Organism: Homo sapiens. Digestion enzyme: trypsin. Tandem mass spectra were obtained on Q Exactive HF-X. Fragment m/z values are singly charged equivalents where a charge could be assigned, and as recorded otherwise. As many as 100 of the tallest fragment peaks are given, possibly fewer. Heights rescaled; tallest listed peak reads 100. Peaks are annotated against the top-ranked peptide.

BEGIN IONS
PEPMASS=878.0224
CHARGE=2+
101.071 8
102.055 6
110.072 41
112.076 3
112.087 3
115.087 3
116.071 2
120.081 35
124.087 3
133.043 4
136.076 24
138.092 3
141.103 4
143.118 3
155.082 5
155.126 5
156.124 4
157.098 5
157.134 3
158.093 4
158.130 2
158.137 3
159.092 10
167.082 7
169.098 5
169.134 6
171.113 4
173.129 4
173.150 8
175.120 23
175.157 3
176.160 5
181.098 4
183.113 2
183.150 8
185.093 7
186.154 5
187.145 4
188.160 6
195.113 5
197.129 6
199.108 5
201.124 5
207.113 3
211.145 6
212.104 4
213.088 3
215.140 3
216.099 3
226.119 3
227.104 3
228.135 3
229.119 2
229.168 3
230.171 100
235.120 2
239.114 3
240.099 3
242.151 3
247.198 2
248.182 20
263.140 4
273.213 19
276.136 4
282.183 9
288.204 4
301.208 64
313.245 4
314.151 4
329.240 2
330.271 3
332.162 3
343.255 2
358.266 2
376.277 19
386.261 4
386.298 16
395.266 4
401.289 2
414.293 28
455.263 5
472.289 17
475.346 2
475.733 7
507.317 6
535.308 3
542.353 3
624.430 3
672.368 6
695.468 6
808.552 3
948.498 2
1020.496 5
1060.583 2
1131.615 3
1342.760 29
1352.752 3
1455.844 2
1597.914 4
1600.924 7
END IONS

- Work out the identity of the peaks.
  101.07 is imm(Q); 102.06 is imm(E); 112.09 is imm(R-NH3); 120.08 is imm(F); 158.09 is y1-NH3; 175.12 is y1; 230.17 is intact tag; 273.21 is a1; 282.18 is internal-PLA; 301.21 is b1; 386.30 is a2; 395.27 is internal-IPLA; 414.29 is b2; 455.26 is y4-NH3; 472.29 is y4; 624.43 is b4; 672.37 is y6; 695.47 is b5; 808.55 is b6; 1060.58 is y9; 1131.62 is y10

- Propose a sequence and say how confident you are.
  1. [+229.1629]-AIPLAIFQAEPTVR [secure, 99%]

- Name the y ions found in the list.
  y1, y4, y6, y9 and y10.

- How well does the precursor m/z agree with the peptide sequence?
  Taking 878.0219 as the calculated m/z, the error equals +0.5 ppm.

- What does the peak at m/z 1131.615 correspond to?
  Assignment for m/z 1131.615: y10, i.e. the last 10 residues (AIFQAEPTVR), charge 1+.

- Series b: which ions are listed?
  b1, b2, b4, b5 and b6.